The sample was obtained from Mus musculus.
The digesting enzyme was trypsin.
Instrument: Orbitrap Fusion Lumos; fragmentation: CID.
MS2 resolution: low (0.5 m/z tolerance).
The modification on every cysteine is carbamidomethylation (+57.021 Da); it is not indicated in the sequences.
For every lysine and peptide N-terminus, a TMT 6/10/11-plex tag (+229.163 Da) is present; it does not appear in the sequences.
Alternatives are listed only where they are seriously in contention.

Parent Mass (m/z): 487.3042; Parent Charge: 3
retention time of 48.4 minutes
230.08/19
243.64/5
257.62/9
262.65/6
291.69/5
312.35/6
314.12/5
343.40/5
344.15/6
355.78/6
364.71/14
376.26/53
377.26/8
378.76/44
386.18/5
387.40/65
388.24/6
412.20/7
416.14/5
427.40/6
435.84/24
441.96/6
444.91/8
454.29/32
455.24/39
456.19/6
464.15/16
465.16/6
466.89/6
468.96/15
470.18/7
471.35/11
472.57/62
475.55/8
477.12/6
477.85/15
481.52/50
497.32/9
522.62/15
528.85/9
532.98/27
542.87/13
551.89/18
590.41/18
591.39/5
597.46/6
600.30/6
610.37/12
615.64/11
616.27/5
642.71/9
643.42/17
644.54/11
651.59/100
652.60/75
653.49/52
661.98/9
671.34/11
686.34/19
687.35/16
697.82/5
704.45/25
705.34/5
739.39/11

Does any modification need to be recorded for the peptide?
Negative.

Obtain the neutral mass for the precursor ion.
1458.891 Da = 3 × (m/z − 1.00728).

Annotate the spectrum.
376.26 y1, 481.52 p-H2O³⁺, 378.76 b4²⁺, 704.45 y4, 435.84 b5²⁺, 590.41 y3, 542.87 b7²⁺, 610.37 b3-NH3, 471.35 y2-H2O, 497.32 b2-NH3, 257.62 b2²⁺, 377.26 y1+i, 705.34 y4+i, 591.39 y3+i, 386.18 b1

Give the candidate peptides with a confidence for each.
RQIENTLK
ID confidence: 99%
Alternative assignments: nothing close